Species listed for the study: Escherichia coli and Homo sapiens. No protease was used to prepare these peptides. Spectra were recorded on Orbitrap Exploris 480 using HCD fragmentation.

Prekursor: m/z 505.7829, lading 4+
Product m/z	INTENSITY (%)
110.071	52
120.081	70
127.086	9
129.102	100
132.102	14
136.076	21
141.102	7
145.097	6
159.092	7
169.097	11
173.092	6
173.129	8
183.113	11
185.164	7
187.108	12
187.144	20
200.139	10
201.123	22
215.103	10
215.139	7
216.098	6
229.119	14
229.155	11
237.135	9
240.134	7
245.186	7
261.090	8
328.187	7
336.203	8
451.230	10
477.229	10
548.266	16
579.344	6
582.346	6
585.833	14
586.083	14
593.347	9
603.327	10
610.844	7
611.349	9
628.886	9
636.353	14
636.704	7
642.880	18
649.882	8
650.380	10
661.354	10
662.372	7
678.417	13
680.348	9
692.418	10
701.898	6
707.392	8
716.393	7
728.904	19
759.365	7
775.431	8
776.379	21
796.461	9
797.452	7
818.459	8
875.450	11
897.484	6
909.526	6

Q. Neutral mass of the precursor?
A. First m/z − 1.00728, then × 4: 2019.102 Da.

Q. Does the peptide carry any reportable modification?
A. Nope.

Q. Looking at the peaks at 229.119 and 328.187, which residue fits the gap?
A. Peak-to-peak difference 99.068; matches valine (V), residue mass 99.068.

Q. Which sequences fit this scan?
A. LDVVHPAAKTLVDIAKSQD
Match probability: 0.99

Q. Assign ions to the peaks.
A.
immonium H 110.071
a2 201.123
y7 776.379
y14^2 728.904
y5 548.266
b2 229.119
y18^3 636.353
y8 875.450
internal DVVH 451.230
b6 661.354
y4 477.229
internal VVH 336.203
internal PAA 240.134
y7-NH3 759.365
b3 328.187

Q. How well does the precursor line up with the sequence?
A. That is an error of +1.2 ppm, since the calculated m/z is 505.7823.

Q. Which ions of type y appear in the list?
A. y4, y5, y7, y8, y14 and y18.